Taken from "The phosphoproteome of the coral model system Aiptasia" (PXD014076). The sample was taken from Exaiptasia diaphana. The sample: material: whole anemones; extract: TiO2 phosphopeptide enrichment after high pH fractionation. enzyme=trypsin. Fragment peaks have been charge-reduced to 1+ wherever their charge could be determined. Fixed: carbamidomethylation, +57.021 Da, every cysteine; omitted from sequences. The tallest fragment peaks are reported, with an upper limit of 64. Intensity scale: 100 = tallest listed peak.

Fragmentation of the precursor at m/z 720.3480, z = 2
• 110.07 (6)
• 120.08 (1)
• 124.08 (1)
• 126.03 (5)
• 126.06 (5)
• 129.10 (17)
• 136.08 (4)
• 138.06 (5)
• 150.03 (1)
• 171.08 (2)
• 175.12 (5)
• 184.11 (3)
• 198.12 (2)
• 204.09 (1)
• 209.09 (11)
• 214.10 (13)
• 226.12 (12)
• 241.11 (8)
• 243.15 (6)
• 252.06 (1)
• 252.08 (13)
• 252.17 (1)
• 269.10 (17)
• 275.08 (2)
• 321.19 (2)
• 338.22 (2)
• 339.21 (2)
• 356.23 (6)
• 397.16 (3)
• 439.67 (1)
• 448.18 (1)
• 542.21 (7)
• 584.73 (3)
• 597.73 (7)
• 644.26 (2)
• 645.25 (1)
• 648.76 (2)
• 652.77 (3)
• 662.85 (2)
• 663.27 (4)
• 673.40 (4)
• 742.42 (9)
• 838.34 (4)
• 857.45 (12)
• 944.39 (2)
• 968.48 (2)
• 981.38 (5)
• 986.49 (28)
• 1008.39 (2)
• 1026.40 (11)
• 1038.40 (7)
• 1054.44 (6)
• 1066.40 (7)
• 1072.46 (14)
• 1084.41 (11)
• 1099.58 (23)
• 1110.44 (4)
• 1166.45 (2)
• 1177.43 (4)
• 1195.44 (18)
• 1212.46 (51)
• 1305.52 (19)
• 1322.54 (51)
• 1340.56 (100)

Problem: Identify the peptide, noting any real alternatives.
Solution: NKLEDS(ph)LNTVAR [very likely, 95%]

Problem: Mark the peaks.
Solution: [(175.12, "y1"), (226.12, "b2-NH3"), (243.15, "b2"), (338.22, "b3-H2O"), (339.21, "b3-NH3"), (356.23, "b3"), (673.40, "y6"), (742.42, "y7-H3PO4"), (857.45, "y8-H3PO4"), (986.49, "y9-H3PO4"), (1099.58, "y10-H3PO4")]

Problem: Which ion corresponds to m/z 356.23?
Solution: The signal at m/z 356.23 is annotated b3: the first 3 residues (NKL), charge 1+.

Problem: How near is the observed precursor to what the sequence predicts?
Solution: A theoretical m/z of 720.3481 puts the error at -0.2 ppm.

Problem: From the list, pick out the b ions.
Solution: b2 and b3.

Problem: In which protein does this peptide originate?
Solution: Rootletin-like coiled-coil domain-containing protein (A0A913X998), residues 2076 to 2087.